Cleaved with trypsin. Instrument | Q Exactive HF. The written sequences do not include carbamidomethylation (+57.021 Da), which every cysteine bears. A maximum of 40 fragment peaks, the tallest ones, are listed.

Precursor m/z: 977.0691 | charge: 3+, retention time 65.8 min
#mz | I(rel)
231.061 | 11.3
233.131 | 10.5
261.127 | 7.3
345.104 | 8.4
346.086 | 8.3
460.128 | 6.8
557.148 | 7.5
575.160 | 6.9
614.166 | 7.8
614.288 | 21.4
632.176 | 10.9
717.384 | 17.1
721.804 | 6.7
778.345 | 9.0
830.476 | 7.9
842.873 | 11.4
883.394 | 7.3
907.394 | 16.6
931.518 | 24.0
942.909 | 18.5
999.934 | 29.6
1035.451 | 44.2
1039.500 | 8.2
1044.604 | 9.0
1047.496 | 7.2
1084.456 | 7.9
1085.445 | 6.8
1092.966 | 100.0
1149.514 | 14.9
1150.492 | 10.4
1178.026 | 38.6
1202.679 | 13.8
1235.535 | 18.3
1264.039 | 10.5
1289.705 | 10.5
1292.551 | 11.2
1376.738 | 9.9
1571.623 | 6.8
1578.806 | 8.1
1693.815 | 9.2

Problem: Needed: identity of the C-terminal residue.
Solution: The residue is arginine (R).

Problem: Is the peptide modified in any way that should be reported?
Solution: No, nothing to report.

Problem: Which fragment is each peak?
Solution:
- 1092.966: y18 2+
- 1035.451: y17 2+
- 1178.026: y20 2+
- 999.934: y16 2+
- 614.288: y4
- 942.909: y15 2+
- 1235.535: y21 2+
- 907.394: y14 2+
- 1149.514: y19 2+
- 842.873: y13 2+
- 231.061: b2
- 1292.551: y23 2+
- 632.176: b7
- 1264.039: y22 2+
- 778.345: y12 2+
- 345.104: DDGG internal
- 346.086: b3
- 1039.500: y8
- 1084.456: y18-NH3 2+
- 614.166: b7-H2O
- 557.148: b6-H2O
- 883.394: y7
- 575.160: b6
- 460.128: b5
- 721.804: y11 2+

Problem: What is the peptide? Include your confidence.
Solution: DDDGGDGIDANAEELCQDRPGDEYFR - 99%

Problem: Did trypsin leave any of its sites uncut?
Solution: No site was missed.